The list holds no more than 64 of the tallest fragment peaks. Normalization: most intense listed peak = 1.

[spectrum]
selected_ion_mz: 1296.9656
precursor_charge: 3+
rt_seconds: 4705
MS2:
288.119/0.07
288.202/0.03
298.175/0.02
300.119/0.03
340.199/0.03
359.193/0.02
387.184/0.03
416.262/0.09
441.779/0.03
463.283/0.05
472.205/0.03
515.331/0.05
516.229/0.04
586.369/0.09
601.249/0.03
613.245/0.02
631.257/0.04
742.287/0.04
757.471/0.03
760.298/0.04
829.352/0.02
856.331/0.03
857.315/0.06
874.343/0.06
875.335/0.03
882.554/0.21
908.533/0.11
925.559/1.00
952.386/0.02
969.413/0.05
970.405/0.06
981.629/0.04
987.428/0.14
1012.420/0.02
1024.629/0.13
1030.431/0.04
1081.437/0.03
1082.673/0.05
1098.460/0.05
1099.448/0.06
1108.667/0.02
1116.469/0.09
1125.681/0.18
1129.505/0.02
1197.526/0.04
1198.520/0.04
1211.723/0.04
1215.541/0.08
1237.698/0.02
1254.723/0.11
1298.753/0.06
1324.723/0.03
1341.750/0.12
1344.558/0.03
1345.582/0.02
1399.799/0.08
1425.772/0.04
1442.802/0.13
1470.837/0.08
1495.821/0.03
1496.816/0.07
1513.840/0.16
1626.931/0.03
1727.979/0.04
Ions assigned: no assignments
Suggested sequence: unknown

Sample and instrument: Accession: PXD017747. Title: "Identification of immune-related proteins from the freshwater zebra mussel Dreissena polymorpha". Sample: Dreissena polymorpha. Peptides were produced with trypsin as the protease. Instrument = Q Exactive HF.